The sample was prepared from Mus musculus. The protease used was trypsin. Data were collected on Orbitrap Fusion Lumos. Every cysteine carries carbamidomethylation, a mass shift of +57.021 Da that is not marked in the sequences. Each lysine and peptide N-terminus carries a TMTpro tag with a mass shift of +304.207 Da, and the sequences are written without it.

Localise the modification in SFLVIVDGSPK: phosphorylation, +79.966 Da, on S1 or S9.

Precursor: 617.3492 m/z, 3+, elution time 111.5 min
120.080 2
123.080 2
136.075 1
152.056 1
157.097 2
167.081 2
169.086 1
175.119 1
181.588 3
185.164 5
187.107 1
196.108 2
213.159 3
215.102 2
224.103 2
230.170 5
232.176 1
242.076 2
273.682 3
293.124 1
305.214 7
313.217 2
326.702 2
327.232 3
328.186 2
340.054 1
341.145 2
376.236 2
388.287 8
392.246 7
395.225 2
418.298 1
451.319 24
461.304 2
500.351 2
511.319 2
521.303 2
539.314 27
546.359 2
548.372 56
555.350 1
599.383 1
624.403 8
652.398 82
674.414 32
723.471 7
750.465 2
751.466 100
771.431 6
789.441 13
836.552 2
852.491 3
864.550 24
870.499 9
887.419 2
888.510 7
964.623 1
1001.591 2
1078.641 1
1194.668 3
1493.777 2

A fit to b2 at 539.314, b3 at 652.398 and b4 at 751.466 is obtained with S9 and not with S1. The site is S9: SFLVIVDGS[+79.9663]PK.

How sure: very strong
Fragment ions: b4 = 751.466, b3 = 652.398, y2 = 548.372, y4-H3PO4 = 674.414, b2 = 539.314, y1 = 451.319, b5 = 864.550, y5-H3PO4 = 789.441, a3 = 624.403, b1 = 392.246, a4 = 723.471, y6-H3PO4 = 888.510, cleaved tag = 305.214, internal LV-CO = 185.164, internal LV = 213.159, y7-H3PO4 = 1001.591, a5 = 836.552, a2 = 511.319, y5 = 887.419, y5-H3PO4^2+ = 395.225, internal VD = 215.102, b2-H2O = 521.303, Imm-F = 120.080, internal IVD = 328.186, b7 = 1078.641, internal DGS[+79.9663] = 340.054, internal VD-CO = 187.107